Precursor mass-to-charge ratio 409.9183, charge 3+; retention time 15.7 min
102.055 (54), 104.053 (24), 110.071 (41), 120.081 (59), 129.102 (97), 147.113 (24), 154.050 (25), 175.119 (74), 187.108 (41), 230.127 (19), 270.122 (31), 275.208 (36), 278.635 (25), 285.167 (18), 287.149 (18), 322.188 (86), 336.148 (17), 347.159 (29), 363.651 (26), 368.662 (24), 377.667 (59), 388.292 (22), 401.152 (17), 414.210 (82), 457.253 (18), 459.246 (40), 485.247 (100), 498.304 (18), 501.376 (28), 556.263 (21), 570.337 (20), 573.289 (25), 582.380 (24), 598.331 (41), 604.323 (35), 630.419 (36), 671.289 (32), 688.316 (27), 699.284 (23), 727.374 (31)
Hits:
- RQEALELIKK (99%)
Precursor error: -1.3 ppm
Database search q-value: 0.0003
Protein's organism: Mus musculus
Measured neutral mass: 1226.733 Da
Matched peaks:
E immonium	102.055
y1-H2O	129.102
y1	147.113
y2	275.208
b2	285.167
y3	388.292
b3	414.210
a4	457.253
b4	485.247
y4	501.376
a5	570.337
b5	598.331
y5	630.419
b6	727.374

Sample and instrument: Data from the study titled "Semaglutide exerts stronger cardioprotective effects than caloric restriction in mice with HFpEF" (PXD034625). Species: Mus musculus. Sample details: material: blood plasma. Protein cleavage by trypsin. How were the ions fragmented? By HCD.